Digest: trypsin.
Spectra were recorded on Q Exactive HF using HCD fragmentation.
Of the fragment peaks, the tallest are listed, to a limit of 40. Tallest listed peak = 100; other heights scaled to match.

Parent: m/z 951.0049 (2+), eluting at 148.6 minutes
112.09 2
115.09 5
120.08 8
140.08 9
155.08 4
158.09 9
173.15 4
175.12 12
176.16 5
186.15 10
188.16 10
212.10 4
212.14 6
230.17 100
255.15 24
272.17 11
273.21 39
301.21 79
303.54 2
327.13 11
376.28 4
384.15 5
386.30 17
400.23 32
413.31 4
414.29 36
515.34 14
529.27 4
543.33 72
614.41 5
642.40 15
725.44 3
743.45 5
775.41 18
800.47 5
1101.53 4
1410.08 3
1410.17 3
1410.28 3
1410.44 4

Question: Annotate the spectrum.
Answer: 230.17 is whole tag | 301.21 is b1 | 543.33 is b3 | 273.21 is a1 | 414.29 is b2 | 400.23 is y4 | 255.15 is y2-NH3 | 775.41 is y7 | 386.30 is a2 | 642.40 is b4 | 515.34 is a3 | 175.12 is y1 | 272.17 is y2 | 327.13 is internal-PGGD | 158.09 is y1-NH3 | 120.08 is immonium F | 614.41 is a4 | 800.47 is b6 | 743.45 is b5 | 155.08 is internal-GP | 1101.53 is y11 | 212.10 is internal-GPG | 529.27 is y5 | 725.44 is b5-H2O | 112.09 is immonium R-NH3

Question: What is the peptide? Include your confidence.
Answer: [TMT6plex]-AIEVTGPGGDFVEGAPR (99%)